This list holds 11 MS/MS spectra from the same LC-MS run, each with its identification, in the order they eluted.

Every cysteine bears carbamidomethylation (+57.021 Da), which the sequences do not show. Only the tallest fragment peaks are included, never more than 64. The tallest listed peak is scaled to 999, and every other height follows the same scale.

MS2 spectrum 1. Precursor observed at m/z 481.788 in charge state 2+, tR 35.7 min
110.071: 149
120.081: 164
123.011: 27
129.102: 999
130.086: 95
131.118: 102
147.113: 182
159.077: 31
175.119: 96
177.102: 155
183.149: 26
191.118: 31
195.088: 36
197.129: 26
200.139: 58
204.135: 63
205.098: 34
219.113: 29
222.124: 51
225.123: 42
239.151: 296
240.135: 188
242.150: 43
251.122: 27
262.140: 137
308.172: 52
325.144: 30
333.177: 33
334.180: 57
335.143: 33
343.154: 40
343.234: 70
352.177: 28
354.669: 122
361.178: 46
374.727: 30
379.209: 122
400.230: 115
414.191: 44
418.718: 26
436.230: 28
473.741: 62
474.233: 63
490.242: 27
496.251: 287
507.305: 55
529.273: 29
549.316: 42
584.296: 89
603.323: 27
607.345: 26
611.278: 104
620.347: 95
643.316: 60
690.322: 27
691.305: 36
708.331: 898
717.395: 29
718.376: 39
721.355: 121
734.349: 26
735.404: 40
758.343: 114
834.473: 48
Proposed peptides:
  KVQYTPVK [0.90]
Modifications: none | Chemical formula: C45H75N11O12 | Calculated mass: 961.5597 Da | Share of listed intensity explained: 24% | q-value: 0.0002
Peak assignments:
147.113: y1
343.234: y3
607.345: y5
735.404: y6
834.473: y7
717.395: b6
129.102: y1-18
130.086: y1-17
718.376: y6-17

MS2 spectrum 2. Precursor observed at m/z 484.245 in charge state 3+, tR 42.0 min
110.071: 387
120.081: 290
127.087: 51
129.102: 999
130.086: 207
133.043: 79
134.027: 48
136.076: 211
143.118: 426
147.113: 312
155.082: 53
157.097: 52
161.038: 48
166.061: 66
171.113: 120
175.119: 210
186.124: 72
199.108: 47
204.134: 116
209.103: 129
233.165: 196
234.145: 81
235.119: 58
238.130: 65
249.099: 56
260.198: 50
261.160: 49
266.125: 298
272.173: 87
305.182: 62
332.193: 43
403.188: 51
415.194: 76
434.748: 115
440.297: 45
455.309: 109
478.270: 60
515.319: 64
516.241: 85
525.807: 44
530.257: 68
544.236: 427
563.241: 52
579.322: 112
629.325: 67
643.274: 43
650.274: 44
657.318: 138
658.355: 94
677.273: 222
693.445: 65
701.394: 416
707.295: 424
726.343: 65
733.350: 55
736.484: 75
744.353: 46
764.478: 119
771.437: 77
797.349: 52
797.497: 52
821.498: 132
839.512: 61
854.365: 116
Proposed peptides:
  REEELSQTAM(+15.99)LK [0.99]
Modifications: oxidation on M10 | Chemical formula: C59H103N17O23S | Calculated mass: 1449.7133 Da | Share of listed intensity explained: 31% | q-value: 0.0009
Peak assignments:
147.113: y1
260.198: y2
478.270: y4
579.322: y5
415.194: b3
544.236: b4
657.318: b5
744.353: b6
129.102: y1-18
130.086: y1-17
515.319: y5-64
726.343: b6-18
516.241: a4
629.325: a5

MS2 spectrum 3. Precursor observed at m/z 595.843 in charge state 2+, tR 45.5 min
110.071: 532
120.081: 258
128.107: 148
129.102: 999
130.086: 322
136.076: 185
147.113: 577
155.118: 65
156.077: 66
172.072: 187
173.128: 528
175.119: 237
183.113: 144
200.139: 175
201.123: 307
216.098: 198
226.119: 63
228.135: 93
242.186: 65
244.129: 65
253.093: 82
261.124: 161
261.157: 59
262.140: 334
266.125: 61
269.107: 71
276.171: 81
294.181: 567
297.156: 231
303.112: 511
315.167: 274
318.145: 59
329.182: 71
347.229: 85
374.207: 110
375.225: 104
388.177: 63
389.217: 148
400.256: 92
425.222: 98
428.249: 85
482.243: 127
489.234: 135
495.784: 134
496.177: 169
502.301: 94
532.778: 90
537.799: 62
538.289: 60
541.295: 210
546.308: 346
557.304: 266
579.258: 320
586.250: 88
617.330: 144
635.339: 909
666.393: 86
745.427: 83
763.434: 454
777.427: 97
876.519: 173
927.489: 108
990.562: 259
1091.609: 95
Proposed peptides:
  VTNIKPYIDK [0.99]
Modifications: none | Chemical formula: C55H91N13O16 | Calculated mass: 1189.6707 Da | Share of listed intensity explained: 63% | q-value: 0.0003
Peak assignments:
147.113: y1
262.140: y2
375.225: y3
538.289: y4
635.339: y5
763.434: y6
876.519: y7
990.562: y8
495.784: y8^2+
1091.609: y9
546.308: y9^2+
201.123: b2
315.167: b3
428.249: b4
129.102: y1-18
130.086: y1-17
244.129: y2-18
617.330: y5-18
745.427: y6-18
537.799: y9-17^2+
183.113: b2-18
297.156: b3-18
173.128: a2
400.256: a4
200.139: int. NI-28
216.098: int. TN
228.135: int. NI
242.186: int. IK
261.124: int. PY
329.182: int. TNI
374.207: int. PYI
389.217: int. KPY
489.234: int. PYID
502.301: int. IKPY
136.076: immonium Y

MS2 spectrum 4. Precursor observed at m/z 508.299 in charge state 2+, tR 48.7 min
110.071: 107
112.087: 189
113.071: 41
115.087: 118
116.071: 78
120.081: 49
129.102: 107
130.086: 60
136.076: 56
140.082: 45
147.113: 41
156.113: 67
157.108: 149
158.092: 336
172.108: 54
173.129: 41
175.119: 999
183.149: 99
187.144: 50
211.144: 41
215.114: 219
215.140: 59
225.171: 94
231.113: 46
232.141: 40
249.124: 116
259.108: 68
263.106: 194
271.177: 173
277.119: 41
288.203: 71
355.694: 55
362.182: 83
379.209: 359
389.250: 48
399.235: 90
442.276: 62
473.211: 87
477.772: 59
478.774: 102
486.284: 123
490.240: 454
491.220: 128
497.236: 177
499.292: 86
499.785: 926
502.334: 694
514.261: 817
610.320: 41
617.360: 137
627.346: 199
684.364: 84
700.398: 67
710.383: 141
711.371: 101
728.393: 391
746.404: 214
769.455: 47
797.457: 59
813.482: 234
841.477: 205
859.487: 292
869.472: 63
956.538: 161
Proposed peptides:
  RIEDLTLR [0.99]
Modifications: none | Chemical formula: C43H78N14O14 | Calculated mass: 1014.5822 Da | Share of listed intensity explained: 66% | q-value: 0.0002
Peak assignments:
175.119: y1
288.203: y2
389.250: y3
502.334: y4
617.360: y5
746.404: y6
859.487: y7
399.235: b3
514.261: b4
627.346: b5
728.393: b6
841.477: b7
157.108: y1-18
158.092: y1-17
271.177: y2-17
497.236: b4-17
249.124: b4-17^2+
610.320: b5-17
710.383: b6-18
711.371: b6-17
355.694: b6-18^2+
700.398: a6
813.482: a7
499.292: p-18^2+
499.785: p-17^2+
187.144: int. LT-28
215.140: int. LT
112.087: immonium R-17

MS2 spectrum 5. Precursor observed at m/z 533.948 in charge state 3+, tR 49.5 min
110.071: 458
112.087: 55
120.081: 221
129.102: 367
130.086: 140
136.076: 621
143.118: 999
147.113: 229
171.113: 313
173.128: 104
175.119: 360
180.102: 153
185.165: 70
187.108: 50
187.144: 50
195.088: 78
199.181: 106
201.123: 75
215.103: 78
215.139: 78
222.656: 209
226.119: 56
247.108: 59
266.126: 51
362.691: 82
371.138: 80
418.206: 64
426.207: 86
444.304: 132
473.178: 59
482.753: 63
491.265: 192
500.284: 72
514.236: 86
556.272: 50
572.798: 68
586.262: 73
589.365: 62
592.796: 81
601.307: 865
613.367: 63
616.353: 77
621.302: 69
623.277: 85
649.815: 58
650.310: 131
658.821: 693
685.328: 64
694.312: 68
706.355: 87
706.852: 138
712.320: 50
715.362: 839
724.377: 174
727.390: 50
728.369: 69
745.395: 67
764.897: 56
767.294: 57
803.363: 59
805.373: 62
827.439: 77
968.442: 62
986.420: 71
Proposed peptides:
  AVIDGYHVEGDLRR [0.99]
Modifications: none | Chemical formula: C69H110N22O22 | Calculated mass: 1598.8165 Da | Share of listed intensity explained: 66% | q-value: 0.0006
Peak assignments:
175.119: y1
444.304: y3
222.656: y3^2+
616.353: y5
745.395: y6
491.265: y8^2+
572.798: y9^2+
601.307: y10^2+
658.821: y11^2+
715.362: y12^2+
764.897: y13^2+
171.113: b2
727.390: y6-18
728.369: y6-17
827.439: y7-17
482.753: y8-17^2+
592.796: y10-17^2+
649.815: y11-18^2+
650.310: y11-17^2+
706.355: y12-18^2+
706.852: y12-17^2+
143.118: a2
473.178: int. DGYH
110.071: immonium H
112.087: immonium R-17
136.076: immonium Y

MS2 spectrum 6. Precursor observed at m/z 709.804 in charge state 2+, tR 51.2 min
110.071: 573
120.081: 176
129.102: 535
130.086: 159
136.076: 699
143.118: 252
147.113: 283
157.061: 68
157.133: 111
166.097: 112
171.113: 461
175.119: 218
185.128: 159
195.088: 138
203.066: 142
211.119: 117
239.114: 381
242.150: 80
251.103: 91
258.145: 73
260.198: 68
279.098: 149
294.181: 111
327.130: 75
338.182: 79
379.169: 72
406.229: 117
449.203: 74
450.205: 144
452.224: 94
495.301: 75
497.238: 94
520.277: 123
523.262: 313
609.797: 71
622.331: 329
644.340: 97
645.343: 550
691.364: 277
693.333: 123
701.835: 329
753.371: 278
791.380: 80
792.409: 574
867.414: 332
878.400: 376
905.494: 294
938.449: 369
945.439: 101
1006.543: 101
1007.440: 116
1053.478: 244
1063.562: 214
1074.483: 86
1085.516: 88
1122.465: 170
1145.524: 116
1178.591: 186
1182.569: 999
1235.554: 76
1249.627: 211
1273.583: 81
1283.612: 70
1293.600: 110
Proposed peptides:
  SDYDANMVANYR [0.99]
Modifications: none | Chemical formula: C59H87N17O22S | Calculated mass: 1417.5932 Da | Share of listed intensity explained: 23% | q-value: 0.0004
Peak assignments:
175.119: y1
338.182: y2
452.224: y3
523.262: y4
622.331: y5
753.371: y6
867.414: y7
938.449: y8
1053.478: y9
203.066: b2
136.076: immonium Y
Probably mixed in: VAADGTITGLDSATK (2+, m/z 710.37): y1 147.113, b2 171.113, b3 242.150, y4 406.229, y7 691.364, y8 792.409, y9 905.494, y10 1006.543, y11 1063.562, y12 1178.591, y13 1249.627

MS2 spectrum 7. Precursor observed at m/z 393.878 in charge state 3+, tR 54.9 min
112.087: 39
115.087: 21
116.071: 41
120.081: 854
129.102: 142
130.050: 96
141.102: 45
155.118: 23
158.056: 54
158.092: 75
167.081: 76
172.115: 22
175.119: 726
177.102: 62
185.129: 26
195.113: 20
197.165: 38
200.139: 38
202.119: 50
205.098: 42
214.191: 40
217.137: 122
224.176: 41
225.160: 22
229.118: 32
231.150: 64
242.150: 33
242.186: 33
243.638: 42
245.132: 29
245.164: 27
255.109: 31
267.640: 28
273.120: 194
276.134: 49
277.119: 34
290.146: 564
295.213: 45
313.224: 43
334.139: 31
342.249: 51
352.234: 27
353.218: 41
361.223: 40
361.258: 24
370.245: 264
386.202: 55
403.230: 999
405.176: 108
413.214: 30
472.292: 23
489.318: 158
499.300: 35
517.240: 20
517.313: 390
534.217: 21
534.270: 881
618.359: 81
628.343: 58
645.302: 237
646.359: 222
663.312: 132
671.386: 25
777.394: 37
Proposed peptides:
  KLAGFEMIDR [0.99]
Modifications: none | Chemical formula: C52H86N14O15S | Calculated mass: 1178.6118 Da | Share of listed intensity explained: 88% | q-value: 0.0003
Peak assignments:
175.119: y1
290.146: y2
403.230: y3
202.119: y3^2+
534.270: y4
267.640: y4^2+
663.312: y5
242.186: b2
313.224: b3
370.245: b4
517.313: b5
646.359: b6
777.394: b7
158.092: y1-17
273.120: y2-17
386.202: y3-17
517.240: y4-17
645.302: y5-18
224.176: b2-18
225.160: b2-17
295.213: b3-18
352.234: b4-18
353.218: b4-17
499.300: b5-18
628.343: b6-18
214.191: a2
342.249: a4
489.318: a5
618.359: a6
177.102: int. GF-28
185.129: int. LA
205.098: int. GF
217.137: int. MI-28
229.118: int. ID
242.150: int. LAG
245.132: int. MI
276.134: int. AGF
277.119: int. FE
334.139: int. GFE
405.176: int. AGFE
112.087: immonium R-17
120.081: immonium F

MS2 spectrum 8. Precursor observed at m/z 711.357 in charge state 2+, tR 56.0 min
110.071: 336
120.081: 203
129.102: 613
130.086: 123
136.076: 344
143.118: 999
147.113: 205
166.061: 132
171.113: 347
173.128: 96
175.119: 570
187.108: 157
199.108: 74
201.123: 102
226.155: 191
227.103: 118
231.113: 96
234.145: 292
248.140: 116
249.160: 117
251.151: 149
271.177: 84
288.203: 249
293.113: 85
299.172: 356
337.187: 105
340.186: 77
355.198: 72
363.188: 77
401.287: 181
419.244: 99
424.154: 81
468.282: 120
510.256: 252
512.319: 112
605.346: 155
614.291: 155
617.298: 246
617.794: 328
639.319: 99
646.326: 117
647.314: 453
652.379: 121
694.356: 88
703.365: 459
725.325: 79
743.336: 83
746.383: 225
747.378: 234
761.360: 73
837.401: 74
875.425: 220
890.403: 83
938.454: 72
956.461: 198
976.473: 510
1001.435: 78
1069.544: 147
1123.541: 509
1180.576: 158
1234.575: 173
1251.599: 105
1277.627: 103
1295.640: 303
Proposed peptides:
  GIQFTEVHFESK [0.99]
Modifications: none | Chemical formula: C65H96N16O20 | Calculated mass: 1420.6987 Da | Share of listed intensity explained: 51% | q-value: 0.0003
Peak assignments:
147.113: y1
234.145: y2
363.188: y3
510.256: y4
647.314: y5
746.383: y6
875.425: y7
976.473: y8
1123.541: y9
1251.599: y10
171.113: b2
299.172: b3
129.102: y1-18
130.086: y1-17
1234.575: y10-17
617.298: y10-18^2+
617.794: y10-17^2+
143.118: a2
271.177: a3
110.071: immonium H
120.081: immonium F

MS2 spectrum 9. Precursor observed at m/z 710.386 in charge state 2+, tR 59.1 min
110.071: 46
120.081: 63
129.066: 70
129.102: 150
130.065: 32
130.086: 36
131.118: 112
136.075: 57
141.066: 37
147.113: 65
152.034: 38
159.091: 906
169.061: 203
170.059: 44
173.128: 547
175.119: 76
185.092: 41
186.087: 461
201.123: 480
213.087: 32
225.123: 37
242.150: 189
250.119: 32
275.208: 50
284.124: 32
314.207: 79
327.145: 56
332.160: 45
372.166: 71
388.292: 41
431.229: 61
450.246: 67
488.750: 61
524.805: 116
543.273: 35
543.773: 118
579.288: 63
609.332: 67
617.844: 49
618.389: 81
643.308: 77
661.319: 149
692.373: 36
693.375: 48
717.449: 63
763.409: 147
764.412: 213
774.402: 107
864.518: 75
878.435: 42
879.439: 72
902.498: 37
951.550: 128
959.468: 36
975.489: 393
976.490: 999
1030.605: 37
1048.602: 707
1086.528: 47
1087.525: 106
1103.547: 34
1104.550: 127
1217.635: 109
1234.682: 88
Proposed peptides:
  GQWPSFVTEIKK [0.99]
Modifications: none | Chemical formula: C67H102N16O18 | Calculated mass: 1418.7558 Da | Share of listed intensity explained: 41% | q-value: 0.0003
Peak assignments:
147.113: y1
275.208: y2
388.292: y3
717.449: y6
864.518: y7
951.550: y8
1048.602: y9
524.805: y9^2+
1234.682: y10
617.844: y10^2+
186.087: b2
372.166: b3
129.102: y1-18
130.086: y1-17
609.332: y10-17^2+
169.061: b2-17
332.160: int. PSF
431.229: int. PSFV
661.319: int. PSFVTE
120.081: immonium F
159.091: immonium W

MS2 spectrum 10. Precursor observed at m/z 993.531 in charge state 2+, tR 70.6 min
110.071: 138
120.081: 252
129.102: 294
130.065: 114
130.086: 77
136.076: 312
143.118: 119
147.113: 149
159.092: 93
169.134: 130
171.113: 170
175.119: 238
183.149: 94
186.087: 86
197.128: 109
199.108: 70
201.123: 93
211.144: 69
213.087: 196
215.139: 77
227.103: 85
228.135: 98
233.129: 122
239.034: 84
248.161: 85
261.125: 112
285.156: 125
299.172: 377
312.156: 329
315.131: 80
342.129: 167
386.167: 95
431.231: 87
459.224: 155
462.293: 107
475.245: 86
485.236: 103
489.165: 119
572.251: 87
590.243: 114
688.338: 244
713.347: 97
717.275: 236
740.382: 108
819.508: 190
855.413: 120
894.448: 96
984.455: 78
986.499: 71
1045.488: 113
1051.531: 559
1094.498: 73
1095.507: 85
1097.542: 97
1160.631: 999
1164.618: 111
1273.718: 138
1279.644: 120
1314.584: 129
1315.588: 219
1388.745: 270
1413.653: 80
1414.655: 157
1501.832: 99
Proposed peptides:
  VGQEAIDIPEDGYVLIVR [0.90]
Modifications: none | Chemical formula: C89H144N22O29 | Calculated mass: 1985.0470 Da | Share of listed intensity explained: 32% | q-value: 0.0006
Peak assignments:
175.119: y1
819.508: y7
1160.631: y10
1273.718: y11
1388.745: y12
1501.832: y13
285.156: b3
485.236: b5
713.347: b7
129.102: a2
315.131: int. GQE
342.129: int. PED
386.167: int. GQEA
136.076: immonium Y

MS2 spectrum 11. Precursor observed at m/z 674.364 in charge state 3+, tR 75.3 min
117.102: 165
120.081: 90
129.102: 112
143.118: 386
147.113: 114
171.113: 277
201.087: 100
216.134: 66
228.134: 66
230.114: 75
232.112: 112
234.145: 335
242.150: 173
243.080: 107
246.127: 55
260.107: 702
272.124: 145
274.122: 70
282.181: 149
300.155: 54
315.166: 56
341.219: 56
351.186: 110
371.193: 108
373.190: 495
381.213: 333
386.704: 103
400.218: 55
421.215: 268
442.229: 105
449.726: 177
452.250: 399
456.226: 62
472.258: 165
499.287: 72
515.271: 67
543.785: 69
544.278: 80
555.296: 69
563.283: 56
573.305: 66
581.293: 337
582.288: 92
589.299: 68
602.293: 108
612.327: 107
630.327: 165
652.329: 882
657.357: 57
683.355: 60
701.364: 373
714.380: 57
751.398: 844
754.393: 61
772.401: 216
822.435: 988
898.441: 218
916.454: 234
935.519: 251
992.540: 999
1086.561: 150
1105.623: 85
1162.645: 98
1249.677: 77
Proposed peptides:
  VCIVTGAASGIGLAVAEAFSK [0.99]
Modifications: only the fixed ones | Chemical formula: C89H149N23O28S | Calculated mass: 2020.0663 Da | Share of listed intensity explained: 84% | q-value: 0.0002
Peak assignments:
147.113: y1
234.145: y2
381.213: y3
452.250: y4
581.293: y5
652.329: y6
751.398: y7
822.435: y8
935.519: y9
992.540: y10
1105.623: y11
1162.645: y12
1249.677: y13
260.107: b2
373.190: b3
472.258: b4
573.305: b5
630.327: b6
701.364: b7
772.401: b8
916.454: b10
1086.561: b12
129.102: y1-18
216.134: y2-18
563.283: y5-18
555.296: b5-18
683.355: b7-18
754.393: b8-18
898.441: b10-18
232.112: a2
143.118: int. GI-28
171.113: int. GI
201.087: int. AE
228.134: int. GIG
230.114: int. TGA
242.150: int. GLA
246.127: int. CI-28
272.124: int. AEA
274.122: int. CI
300.155: int. VAE
315.166: int. SGIG
341.219: int. GIGL
371.193: int. AVAE
120.081: immonium F

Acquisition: The enzyme used for digestion was trypsin. Instrument = Orbitrap Exploris 480; fragmentation = HCD.